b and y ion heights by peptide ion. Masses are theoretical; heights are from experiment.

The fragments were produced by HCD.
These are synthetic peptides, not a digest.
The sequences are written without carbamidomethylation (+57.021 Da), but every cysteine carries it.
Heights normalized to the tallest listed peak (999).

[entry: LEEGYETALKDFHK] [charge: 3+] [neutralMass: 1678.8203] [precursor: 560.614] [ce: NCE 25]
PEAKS
[147.113,60] y1,
[243.134,410] b2,
[284.172,20] y2,
[372.177,60] b3,
[429.745,10] y7++,
[431.240,50] y3,
[480.269,30] y8++,
[544.790,30] y9++,
[546.267,30] y4,
[626.322,30] y10++,
[654.833,250] y11++,
[674.362,30] y5,
[719.354,999] y12++,
[783.875,370] y13++,
[787.446,20] y6,
[858.483,20] y7,
[959.531,20] y8,
[1088.573,10] y9
//

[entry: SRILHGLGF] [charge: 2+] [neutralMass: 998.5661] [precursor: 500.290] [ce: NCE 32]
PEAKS
[166.086,80] y1,
[223.108,190] y2,
[244.140,30] b2,
[304.187,280] b5++,
[332.698,999] b6++,
[336.192,20] y3,
[357.224,30] b3,
[389.240,220] b7++,
[393.213,10] y4,
[417.751,260] b8++,
[470.309,150] b4,
[530.272,70] y5,
[607.367,230] b5,
[664.389,240] b6,
[756.440,10] y7,
[777.473,40] b7,
[834.494,40] b8
//

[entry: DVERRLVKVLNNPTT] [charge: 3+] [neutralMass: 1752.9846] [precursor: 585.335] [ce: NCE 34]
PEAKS
[120.066,60] y1,
[215.103,10] b2,
[221.113,60] y2,
[318.166,170] y3,
[328.677,20] b5++,
[434.754,30] b7++,
[498.801,60] b8++,
[548.335,50] b9++,
[604.877,80] b10++,
[661.899,500] b11++,
[705.931,20] y12++,
[718.920,999] b12++,
[769.432,20] b6,
[817.970,10] b14++
//

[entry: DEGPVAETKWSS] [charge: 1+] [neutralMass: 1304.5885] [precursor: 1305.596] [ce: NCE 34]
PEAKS
[245.077,100] b2,
[302.098,280] b3,
[379.161,230] y3,
[399.151,400] b4,
[498.219,470] b5,
[507.256,969] y4,
[569.257,649] b6,
[608.304,859] y5,
[698.299,460] b7,
[737.346,330] y6,
[799.347,380] b8,
[808.384,430] y7,
[927.442,270] b9,
[1004.505,190] y9,
[1061.526,290] y10,
[1113.521,999] b10,
[1200.553,430] b11
//

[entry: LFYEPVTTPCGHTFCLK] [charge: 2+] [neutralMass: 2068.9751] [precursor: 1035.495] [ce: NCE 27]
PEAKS
[147.113,30] y1,
[261.160,410] b2,
[420.228,80] y3,
[424.223,270] b3,
[553.266,160] b4,
[560.257,40] y9++,
[567.296,40] y4,
[650.318,20] b5,
[661.305,30] y11++,
[668.344,40] y5,
[749.387,110] b6,
[759.366,979] y13++,
[850.435,40] b7,
[862.424,40] y7,
[905.419,210] y15++,
[978.953,70] y16++,
[1048.535,110] b9,
[1119.507,849] y9,
[1220.555,310] y10,
[1321.603,370] y11,
[1420.671,130] y12,
[1517.724,999] y13,
[1646.766,40] y14
//